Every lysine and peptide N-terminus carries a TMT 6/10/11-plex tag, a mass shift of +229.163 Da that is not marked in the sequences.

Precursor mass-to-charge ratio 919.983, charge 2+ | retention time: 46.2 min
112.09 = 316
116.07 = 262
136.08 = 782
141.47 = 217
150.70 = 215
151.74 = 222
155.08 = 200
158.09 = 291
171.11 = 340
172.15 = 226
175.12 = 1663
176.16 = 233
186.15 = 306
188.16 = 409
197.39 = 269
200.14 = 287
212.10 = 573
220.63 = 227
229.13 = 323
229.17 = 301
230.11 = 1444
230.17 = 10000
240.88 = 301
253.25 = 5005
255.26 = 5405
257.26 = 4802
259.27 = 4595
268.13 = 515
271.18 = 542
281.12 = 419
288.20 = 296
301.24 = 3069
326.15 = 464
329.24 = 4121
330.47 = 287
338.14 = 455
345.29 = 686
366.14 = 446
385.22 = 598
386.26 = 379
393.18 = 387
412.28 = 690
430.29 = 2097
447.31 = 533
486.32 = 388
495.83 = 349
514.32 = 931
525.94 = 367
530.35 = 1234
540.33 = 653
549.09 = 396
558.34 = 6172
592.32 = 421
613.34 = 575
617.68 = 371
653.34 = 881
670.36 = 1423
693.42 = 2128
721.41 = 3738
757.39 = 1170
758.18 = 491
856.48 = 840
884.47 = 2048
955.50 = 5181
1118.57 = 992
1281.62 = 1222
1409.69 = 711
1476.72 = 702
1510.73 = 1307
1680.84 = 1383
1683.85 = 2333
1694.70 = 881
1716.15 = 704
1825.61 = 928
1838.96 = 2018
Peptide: VTQYYPTSGPGGNLR
Confidence: high
Formula: C79[13C]4H128N21[15N]O25
Calculated monoisotopic mass: 1837.9526 Da
Matched intensity: 61%
Backbone bonds with an ion: 10 of 14
Residues the ladder does not order: P6-T7, P10-N13
Annotation:
112.09 → immonium R-NH3
136.08 → immonium Y
155.08 → internal GP
158.09 → y1-NH3
175.12 → y1
212.10 → internal GPG
230.11 → internal TQ
230.17 → intact tag
271.18 → y2-NH3
288.20 → y2
301.24 → a1
326.15 → internal PGGN
329.24 → b1
385.22 → y3-NH3
393.18 → internal TQY
412.28 → b2-H2O
430.29 → b2
530.35 → a3
540.33 → b3-H2O
558.34 → b3
613.34 → y6
653.34 → y7-NH3
670.36 → y7
693.42 → a4
721.41 → b4
757.39 → y8
856.48 → a5
884.47 → b5
955.50 → y10
1118.57 → y11
1281.62 → y12
1409.69 → y13
1510.73 → y14
1838.96 → p

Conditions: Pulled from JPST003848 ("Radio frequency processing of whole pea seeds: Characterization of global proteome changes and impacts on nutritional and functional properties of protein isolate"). Sample organism: Lathyrus oleraceus subsp. oleraceus. Sample conditions: material: seed protein isolate. The proteins underwent trypsin digestion. The mass spectrometer was Q Exactive.